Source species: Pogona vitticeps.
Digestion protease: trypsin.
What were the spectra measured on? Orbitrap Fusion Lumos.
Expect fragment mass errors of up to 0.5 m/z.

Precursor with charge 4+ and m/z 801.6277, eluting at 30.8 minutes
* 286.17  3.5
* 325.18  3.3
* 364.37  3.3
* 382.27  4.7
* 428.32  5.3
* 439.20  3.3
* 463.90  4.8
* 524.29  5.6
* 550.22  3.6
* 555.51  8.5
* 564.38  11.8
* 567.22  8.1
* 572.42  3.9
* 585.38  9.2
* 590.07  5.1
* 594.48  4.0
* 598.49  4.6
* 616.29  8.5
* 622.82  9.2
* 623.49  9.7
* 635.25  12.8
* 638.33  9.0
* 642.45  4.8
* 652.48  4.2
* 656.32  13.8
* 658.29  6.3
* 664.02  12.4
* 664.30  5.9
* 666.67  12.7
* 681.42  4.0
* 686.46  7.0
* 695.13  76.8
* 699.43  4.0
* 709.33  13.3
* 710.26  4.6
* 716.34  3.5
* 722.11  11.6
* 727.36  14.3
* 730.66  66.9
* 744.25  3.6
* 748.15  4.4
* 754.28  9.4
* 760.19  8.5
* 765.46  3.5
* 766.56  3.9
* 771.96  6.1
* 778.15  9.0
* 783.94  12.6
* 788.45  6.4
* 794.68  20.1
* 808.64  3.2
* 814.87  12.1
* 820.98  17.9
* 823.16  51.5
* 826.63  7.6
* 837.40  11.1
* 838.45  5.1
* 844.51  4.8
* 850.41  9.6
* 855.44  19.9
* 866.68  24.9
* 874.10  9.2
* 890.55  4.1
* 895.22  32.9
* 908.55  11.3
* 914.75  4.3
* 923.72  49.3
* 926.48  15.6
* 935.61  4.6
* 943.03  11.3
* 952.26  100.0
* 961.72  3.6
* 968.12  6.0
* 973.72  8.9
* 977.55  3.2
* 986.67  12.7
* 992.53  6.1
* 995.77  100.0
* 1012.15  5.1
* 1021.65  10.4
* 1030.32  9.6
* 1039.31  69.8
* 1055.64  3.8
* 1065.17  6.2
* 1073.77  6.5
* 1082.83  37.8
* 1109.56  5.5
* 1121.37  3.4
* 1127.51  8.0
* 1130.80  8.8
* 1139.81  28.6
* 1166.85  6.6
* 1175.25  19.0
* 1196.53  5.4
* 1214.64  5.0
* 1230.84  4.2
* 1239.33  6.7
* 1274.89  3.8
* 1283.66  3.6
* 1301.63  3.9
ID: GGGGGGGGQAAQANSSSGGGSGQAGSGGGSGSAAKQLRR (almost certain)
Modified residues: none
Calculated mass: 3202.4808 Da
Matched intensity: 76%
Bond coverage: 21 of 38
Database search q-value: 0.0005
Protein: SERPINE1 mRNA-binding protein 1 isoform X1 (SERBP1, A0A6J0TVA7)
Position in protein: 59-97
Species: Pogona vitticeps
Measured neutral mass: 3202.482 Da
Order taken from the database: G6-Q9, G27-S30, G31-K35, Q36-R39
Peak assignments: y4 at 572.42 | y9 at 986.67 | y13^2 at 622.82 | y14^2 at 666.67 | y15^2 at 695.13 | y16^2 at 730.66 | y17^2 at 794.68 | y18^2 at 823.16 | y19^2 at 866.68 | y20^2 at 895.22 | y21^2 at 923.72 | y21^3 at 616.29 | y22^2 at 952.26 | y22^3 at 635.25 | y23^2 at 995.77 | y24^2 at 1039.31 | y25^2 at 1082.83 | y26^2 at 1139.81 | y26^3 at 760.19 | y27^2 at 1175.25 | y27^3 at 783.94 | y28^2 at 1239.33 | y29^3 at 850.41 | y30^3 at 874.10 | y34^3 at 973.72 | b5 at 286.17 | b9 at 585.38 | b10 at 656.32 | b11 at 727.36 | b12 at 855.44 | b13 at 926.48 | b15 at 1127.51 | b16 at 1214.64 | b17 at 1301.63 | y10-H2O at 1055.64 | y22-H2O^2 at 943.03 | b6-H2O at 325.18 | b7-H2O at 382.27 | b8-H2O at 439.20 | b9-H2O at 567.22 | b10-H2O at 638.33 | b11-H2O at 709.33 | b12-H2O at 837.40 | b16-H2O at 1196.53 | b17-H2O at 1283.66 | b24^2 or b13-H2O at 908.55 | y11 or y26-H2O^2 at 1130.80 | b11-H2O+i at 710.26